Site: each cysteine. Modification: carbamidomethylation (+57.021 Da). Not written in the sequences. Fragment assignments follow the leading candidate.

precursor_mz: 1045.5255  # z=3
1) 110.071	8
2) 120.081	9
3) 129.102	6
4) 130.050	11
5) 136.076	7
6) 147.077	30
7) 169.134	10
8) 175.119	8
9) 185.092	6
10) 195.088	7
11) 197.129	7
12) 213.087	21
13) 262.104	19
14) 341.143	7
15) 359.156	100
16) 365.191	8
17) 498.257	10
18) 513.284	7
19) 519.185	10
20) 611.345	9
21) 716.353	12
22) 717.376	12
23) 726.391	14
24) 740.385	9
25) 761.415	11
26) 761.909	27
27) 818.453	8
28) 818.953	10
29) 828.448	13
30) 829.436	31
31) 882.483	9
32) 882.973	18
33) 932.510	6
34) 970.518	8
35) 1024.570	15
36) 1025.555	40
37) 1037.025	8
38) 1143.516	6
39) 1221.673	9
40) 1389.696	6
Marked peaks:
| m/z | ion |
|---|---|
| 110.071 | imm H |
| 130.050 | y(1)-NH3 |
| 147.077 | y(1) |
| 169.134 | int PV-CO |
| 185.092 | int PD-CO |
| 197.129 | int PV |
| 213.087 | int PD |
| 262.104 | y(2) |
| 341.143 | y(3)-H2O |
| 359.156 | y(3) |
| 365.191 | b(3) |
| 498.257 | int PVTEA |
| 513.284 | b(9)^2+ |
| 519.185 | y(4) |
| 611.345 | b(11)^2+ |
| 716.353 | b(6) |
| 717.376 | b(13)-H2O^2+ |
| 726.391 | b(13)^2+ |
| 761.909 | b(14)^2+ |
| 818.453 | b(15)^2+ |
| 818.953 | b(15)^2+ isotope |
| 829.436 | b(7) |
| 882.973 | b(16)^2+ |
| 932.510 | b(17)^2+ |
| 1025.555 | b(9) |
| 1143.516 | y(11) |
| 1221.673 | b(11) |
Leading candidate: NIHVN[Deamidated]HIPVPVTEALEVQGPVSLNGCPDQ [0.75]; else N[Deamidated]IHVNHIPVPVTEALEVQGPVSLNGCPDQ [0.20]
Too few site-determining ions to place the modification firmly.
Protein match: Laminin subunit alpha-3 (LAMA3, Q16787) | Location: 3305-3333 | Measured neutral mass: 3133.555 Da

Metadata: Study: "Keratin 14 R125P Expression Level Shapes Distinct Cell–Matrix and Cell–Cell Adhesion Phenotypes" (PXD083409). The sample analysed here came from Homo sapiens. Sample conditions: material: integrin adhesion complexes from keratinocytes; time: 72 h culture; extract: DTBP-crosslinked integrin adhesion complex isolation, in-gel trypsin digestion. The enzyme used for digestion was trypsin. Run on Q Exactive HF.